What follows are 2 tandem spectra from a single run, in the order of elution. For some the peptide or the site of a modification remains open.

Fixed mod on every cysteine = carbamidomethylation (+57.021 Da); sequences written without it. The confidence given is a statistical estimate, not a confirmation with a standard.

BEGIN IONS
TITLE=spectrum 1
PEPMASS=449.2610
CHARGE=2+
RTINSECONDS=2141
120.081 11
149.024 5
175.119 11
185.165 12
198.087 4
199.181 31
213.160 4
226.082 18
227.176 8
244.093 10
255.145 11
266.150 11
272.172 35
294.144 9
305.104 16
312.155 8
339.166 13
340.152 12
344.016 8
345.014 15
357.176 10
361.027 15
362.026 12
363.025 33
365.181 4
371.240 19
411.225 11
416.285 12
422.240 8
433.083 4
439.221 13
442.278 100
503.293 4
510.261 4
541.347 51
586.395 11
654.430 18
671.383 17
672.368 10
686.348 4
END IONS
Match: QN[Deamidated]LVAVPR, fairly confident, 90%; Q[Deamidated]NLVAVPR, doubtful, 10%
Same sequence; the site is what is uncertain.
Calculated mass: 896.5080 Da
Precursor error: -0.6 ppm
Assignments, assuming the first:
175.119 → y1
185.165 → LV-CO internal
213.160 → LV internal
226.082 → b2-H2O
244.093 → b2
255.145 → y2-NH3
272.172 → y2
339.166 → b3-H2O
340.152 → b3-NH3
357.176 → b3
371.240 → y3
439.221 → b4-NH3
442.278 → y4
510.261 → b5-NH3
541.347 → y5
654.430 → y6

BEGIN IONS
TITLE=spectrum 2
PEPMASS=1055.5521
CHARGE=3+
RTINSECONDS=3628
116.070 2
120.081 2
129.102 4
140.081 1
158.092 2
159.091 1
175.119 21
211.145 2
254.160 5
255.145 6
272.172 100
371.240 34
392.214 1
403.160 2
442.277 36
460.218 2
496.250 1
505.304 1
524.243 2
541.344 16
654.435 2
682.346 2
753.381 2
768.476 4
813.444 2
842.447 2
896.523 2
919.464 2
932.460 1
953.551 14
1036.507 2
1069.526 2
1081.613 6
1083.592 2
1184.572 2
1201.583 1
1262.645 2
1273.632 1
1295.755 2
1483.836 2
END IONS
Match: CKPITGTINDLN[Deamidated]QQVWTLQGQNLVAVPR, doubtful, 25%; CKPITGTIN[Deamidated]DLNQQVWTLQGQNLVAVPR, doubtful, 25%; CKPITGTINDLNQQ[Deamidated]VWTLQGQNLVAVPR, doubtful, 20%; CKPITGTINDLNQ[Deamidated]QVWTLQGQNLVAVPR, doubtful, 15%; anything else, doubtful, 15%
Same sequence; the site is what is uncertain.
Assignments, assuming the first:
158.092 → y1-NH3
159.091 → imm W
175.119 → y1
211.145 → PI internal
254.160 → y2-H2O
255.145 → y2-NH3
272.172 → y2
371.240 → y3
442.277 → y4
541.344 → y5
654.435 → y6
768.476 → y7
896.523 → y8
953.551 → y9
1081.613 → y10
1295.755 → y12

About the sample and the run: In terms of species, the sample is from Homo sapiens. Fragmentation mode: HCD.